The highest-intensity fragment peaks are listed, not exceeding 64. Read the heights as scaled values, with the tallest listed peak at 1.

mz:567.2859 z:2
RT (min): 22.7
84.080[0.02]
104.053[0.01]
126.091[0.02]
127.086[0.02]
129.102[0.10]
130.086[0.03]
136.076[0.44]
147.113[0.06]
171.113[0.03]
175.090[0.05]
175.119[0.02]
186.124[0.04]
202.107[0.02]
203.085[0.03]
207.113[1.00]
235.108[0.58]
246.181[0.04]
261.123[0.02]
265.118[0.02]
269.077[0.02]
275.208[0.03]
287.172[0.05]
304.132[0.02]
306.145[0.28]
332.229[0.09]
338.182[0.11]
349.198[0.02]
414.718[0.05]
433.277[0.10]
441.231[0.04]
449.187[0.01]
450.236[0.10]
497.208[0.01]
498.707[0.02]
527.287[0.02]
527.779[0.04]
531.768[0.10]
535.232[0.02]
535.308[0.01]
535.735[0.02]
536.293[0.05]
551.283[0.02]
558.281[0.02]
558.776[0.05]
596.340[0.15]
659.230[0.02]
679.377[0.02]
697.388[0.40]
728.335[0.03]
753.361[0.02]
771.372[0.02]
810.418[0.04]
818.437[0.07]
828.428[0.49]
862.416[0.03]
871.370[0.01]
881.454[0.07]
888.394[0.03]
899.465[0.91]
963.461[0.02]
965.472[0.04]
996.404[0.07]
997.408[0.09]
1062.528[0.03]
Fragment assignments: 147.113 y1, 275.208 y2, 332.229 y3, 433.277 y4, 596.340 y5, 697.388 y6, 349.198 y6^2, 828.428 y7, 414.718 y7^2, 899.465 y8, 450.236 y8^2, 1062.528 y9, 531.768 y9^2, 235.108 b2, 306.145 b3, 129.102 y1-18, 130.086 y1-17, 679.377 y6-18, 810.418 y7-18, 881.454 y8-18, 441.231 y8-18^2, 207.113 a2, 558.281 precursor-18^2, 558.776 precursor-17^2, 175.090 internal-AM-28, 186.124 internal-GK, 203.085 internal-AM, 265.118 internal-TY, 287.172 internal-TGK, 304.132 internal-AMT, 497.208 internal-MTYT, 84.080 Imm-K-17, 104.053 Imm-M, 136.076 Imm-Y
Rank 1: AYAMTYTGKK
How sure: 0.99
Could also be: none
PTMs: none
Molecular formula: C51H80N12O15S
Theoretical neutral mass: 1132.5587 Da
Mass error: -1.3 ppm
Share of listed intensity explained: 85%
Bonds covered: 9 of 9
Order not fixed by the main ion series: none

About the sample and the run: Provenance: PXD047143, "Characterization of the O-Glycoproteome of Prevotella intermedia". The biological source of the sample is Prevotella intermedia ATCC 25611 = DSM 20706. Experimental condition: strain: ATCC 25611. The protease used was trypsin. Instrument: Orbitrap Fusion Lumos.